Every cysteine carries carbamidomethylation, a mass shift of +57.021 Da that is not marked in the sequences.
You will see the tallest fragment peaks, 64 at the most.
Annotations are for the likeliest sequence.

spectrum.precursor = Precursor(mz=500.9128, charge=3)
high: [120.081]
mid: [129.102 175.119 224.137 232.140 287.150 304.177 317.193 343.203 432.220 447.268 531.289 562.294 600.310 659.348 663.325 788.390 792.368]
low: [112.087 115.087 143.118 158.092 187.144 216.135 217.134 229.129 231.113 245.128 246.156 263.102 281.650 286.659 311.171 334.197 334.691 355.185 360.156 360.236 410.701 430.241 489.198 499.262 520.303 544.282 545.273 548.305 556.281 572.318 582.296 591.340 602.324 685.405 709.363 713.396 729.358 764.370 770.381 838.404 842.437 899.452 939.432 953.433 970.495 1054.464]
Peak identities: 175.12 y1+ +R | 232.14 y2+ +G | 360.24 y3+ +K | 447.27 y4+ +S | 224.14 y4++ | 562.29 y5+ +D | 281.65 y5++ | 709.36 y6+ +F | 355.19 y6++ | 838.40 y7+ +E | 953.43 y8+ +D | 304.18 b2+ +FR | 663.33 b5+ +PFD | 792.37 b6+ +E | 939.43 b7+ +F | 1054.46 b8+ +D | 158.09 y1-NH3+ | 430.24 y4-NH3+ | 544.28 y5-H2O+ | 545.27 y5-NH3+ | 410.70 y7-H2O++ | 287.15 b2-NH3+ | 764.37 a6+ | 216.14 internal SK | 217.13 internal PF-CO | 245.13 internal PF | 263.10 internal FD | 360.16 internal PFD | 489.20 internal PFDE | 112.09 immonium R-NH3 | 120.08 immonium F
Match: FRPFDEFDSKGR (confidence 0.99)
Bond coverage: 9 of 11
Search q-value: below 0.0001
Protein's organism: Leishmania tarentolae
Observed mass: 1499.717 Da
Probably co-isolated: IDRNTLEGAVDAAR, charge 3, m/z 500.93; its peaks: 246.16 y2+ | 317.19 y3+ | 432.22 y4+ | 499.26 b4+ | 531.29 y5+ | 600.31 b5+ | 602.32 y6+ | 659.35 y7+ | 713.40 b6+ | 788.39 y8+ | 842.44 b7+ | 899.45 b8+ | 970.50 b9+

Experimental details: Organisms in this study: Leishmania tarentolae and Trypanosoma cruzi cruzi. Cleavage enzyme: trypsin. Instrument: Q Exactive; fragmentation: HCD.